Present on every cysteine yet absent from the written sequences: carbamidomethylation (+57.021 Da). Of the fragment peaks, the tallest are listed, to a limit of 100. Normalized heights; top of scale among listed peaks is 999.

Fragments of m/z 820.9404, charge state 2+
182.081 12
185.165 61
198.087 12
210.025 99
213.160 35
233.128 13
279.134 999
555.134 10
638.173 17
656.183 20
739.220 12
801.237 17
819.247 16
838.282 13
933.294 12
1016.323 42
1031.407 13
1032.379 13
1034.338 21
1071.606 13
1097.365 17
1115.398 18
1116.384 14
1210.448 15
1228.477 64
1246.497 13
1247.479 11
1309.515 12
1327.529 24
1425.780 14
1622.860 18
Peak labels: 1071.606 = y9; 1425.780 = y12 +PEK; 198.087 = b2-H2O
Best candidate: QSPEKGLEWVAQIR
How sure: 60%

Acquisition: Species of origin: Mus musculus. Conditions of this sample: material: testis; genotype: wild type; treatment: anti-DNALI1 immunoprecipitation; extract: anti-DNALI1 immunoprecipitate; method: Orbitrap Fusion HCD DDA. enzyme=trypsin. Fragment m/z values are singly charged equivalents where a charge could be assigned, and as recorded otherwise.